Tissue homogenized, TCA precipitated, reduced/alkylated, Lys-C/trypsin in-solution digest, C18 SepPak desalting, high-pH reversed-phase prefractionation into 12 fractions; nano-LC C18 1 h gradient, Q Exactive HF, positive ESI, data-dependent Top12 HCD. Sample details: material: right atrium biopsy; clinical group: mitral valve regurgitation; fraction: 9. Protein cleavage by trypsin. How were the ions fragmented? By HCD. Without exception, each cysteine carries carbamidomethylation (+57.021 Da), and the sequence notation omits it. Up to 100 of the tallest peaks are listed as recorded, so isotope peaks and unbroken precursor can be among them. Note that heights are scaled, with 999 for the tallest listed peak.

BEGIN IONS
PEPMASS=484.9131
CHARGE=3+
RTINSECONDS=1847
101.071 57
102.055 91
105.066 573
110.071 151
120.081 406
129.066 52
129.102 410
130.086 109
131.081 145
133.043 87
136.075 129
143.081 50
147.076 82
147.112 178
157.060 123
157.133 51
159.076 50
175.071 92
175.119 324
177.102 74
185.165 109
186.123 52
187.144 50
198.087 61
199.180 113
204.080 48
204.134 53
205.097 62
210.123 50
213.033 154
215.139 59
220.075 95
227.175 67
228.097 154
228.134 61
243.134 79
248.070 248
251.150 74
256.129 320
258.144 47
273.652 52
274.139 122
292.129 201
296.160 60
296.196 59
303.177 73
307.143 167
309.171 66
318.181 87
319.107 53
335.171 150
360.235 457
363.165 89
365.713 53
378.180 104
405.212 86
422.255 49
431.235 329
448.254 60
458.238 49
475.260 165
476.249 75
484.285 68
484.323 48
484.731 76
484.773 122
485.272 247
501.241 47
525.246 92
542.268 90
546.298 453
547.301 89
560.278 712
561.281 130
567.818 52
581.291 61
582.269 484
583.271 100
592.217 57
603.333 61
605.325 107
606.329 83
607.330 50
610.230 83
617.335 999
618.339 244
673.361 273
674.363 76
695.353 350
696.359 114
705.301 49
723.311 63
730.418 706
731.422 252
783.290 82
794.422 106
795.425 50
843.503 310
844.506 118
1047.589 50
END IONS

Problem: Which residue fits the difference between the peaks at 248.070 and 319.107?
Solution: That is a gap of 71.037, so it matches alanine (A) (residue mass 71.037).

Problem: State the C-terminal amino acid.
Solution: Arginine, i.e. R.

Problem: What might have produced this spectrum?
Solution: SCASGFLLAADGKR (confidence 99%)

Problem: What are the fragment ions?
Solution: y1+ +R = 175.119, y3+ +GK = 360.235, y4+ +D = 475.260, y5+ +A = 546.298, y5++ = 273.652, y6+ +A = 617.335, y6++ = 309.171, y7+ +L = 730.418, y7++ = 365.713, y8+ +L = 843.503, y8++ = 422.255, y10+ +GF = 1047.589, y11++ +S = 567.818, y12++ +A = 603.333, b2+ +SC = 248.070, b3+ +A = 319.107, b6+ +SGF = 610.230, b7+ +L = 723.311, y4-NH3+ = 458.238, b6-H2O+ = 592.217, b7-H2O+ = 705.301, a2+ = 220.075, int SGF = 292.129, int GFL = 318.181, int ASGF = 363.165, int SGFL = 405.212, immonium F = 120.081, immonium C(cam) = 133.043, y5+ 13C = 547.301, y6+ 13C = 618.339, y7+ 13C = 731.422, y8+ 13C = 844.506

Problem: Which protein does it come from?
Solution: Fibulin-2 (FBLN2, P98095), residues 927 to 940.

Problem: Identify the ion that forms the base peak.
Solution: Ion y6+ is the peak at m/z 617.335: the last 6 residues (AADGKR), charge 1+.

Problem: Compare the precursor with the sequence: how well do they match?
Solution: Error -1.1 ppm vs. calculated m/z 484.9136.